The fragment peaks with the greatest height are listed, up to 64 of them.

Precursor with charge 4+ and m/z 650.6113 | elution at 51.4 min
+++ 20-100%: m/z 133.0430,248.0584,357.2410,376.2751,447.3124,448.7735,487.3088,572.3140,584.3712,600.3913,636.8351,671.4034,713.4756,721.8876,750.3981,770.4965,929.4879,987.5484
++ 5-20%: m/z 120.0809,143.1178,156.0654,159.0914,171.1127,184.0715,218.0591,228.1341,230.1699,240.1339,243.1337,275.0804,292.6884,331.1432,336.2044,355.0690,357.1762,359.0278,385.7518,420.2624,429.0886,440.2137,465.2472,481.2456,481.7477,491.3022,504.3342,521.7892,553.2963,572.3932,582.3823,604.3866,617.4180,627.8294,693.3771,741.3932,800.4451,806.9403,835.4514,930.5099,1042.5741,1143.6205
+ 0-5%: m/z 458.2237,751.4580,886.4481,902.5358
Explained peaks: 376.2751 [y(1)], 447.3124 [y(2)], 584.3712 [y(3)], 292.6884 [y(3) 2+], 671.4034 [y(4)], 336.2044 [y(4) 2+], 800.4451 [y(5)], 929.4879 [y(6)], 465.2472 [y(6) 2+], 1042.5741 [y(7)], 521.7892 [y(7) 2+], 1143.6205 [y(8)], 572.3140 [y(8) 2+], 636.8351 [y(9) 2+], 693.3771 [y(10) 2+], 721.8876 [y(11) 2+], 750.3981 [y(12) 2+], 806.9403 [y(13) 2+], 835.4514 [y(14) 2+], 487.3088 [b(3)], 600.3913 [b(4)], 713.4756 [b(5)], 770.4965 [b(6)], 987.5484 [b(8)], 627.8294 [y(9)-H2O 2+], 741.3932 [y(12)-H2O 2+], 582.3823 [b(4)-H2O], 572.3932 [a(4)], 143.1178 [internal-LG-CO], 171.1127 [internal-LG], 218.0591 [internal-GC[Carbamidomethyl]], 228.1341 [internal-GLG], 243.1337 [internal-LE], 275.0804 [internal-GC[Carbamidomethyl]G], 331.1432 [internal-LGC[Carbamidomethyl]], 357.1762 [internal-GGLE], 133.0430 [immonium C(cam)], 230.1699 [cleaved tag]
Top candidate: [TMT6plex]-VGTLLGC[Carbamidomethyl]GLGGLETIEESHAK[TMT6plex]
Assignment confidence: almost certain
Also possible: none close
Monoisotopic mass: 2598.4093 Da
Precursor error: +2.6 ppm
Explained intensity: 74%
Order not fixed by the main ion series: V1-T3

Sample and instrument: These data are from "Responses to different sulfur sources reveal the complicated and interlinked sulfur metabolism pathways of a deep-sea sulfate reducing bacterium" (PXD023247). The sample was prepared from Oceanidesulfovibrio marinus. Experimental condition: run type: fraction series; strain: CS1; material: cells. The proteins had been digested by trypsin. Peptides were fragmented with HCD and the spectra were recorded on Q Exactive Plus.